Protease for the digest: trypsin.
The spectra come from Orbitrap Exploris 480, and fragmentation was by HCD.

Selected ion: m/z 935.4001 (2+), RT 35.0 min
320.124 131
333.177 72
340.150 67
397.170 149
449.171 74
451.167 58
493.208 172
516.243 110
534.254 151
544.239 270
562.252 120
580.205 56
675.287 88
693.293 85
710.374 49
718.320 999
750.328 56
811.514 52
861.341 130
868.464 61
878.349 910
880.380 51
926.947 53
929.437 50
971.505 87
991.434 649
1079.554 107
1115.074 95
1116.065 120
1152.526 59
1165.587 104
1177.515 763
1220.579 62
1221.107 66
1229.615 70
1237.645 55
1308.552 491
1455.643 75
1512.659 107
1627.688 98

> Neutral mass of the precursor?
1868.786 Da, where the mass equals 2 times (m/z − 1.00728).

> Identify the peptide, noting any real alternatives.
ELDGFMWLC[Carbamidomethyl]PQC[Carbamidomethyl]GEK (confidence 99%)

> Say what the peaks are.
320.12 [internal DGF], 333.18 [y3], 340.15 [b3-H2O], 397.17 [b4-H2O], 451.17 [internal DGFM], 493.21 [y4], 534.25 [a5], 544.24 [b5-H2O], 562.25 [b5], 675.29 [b6-H2O], 693.29 [b6], 718.32 [y6], 878.35 [y7], 991.43 [y8], 1177.52 [y9], 1308.55 [y10], 1512.66 [y12]

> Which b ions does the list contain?
b5 and b6.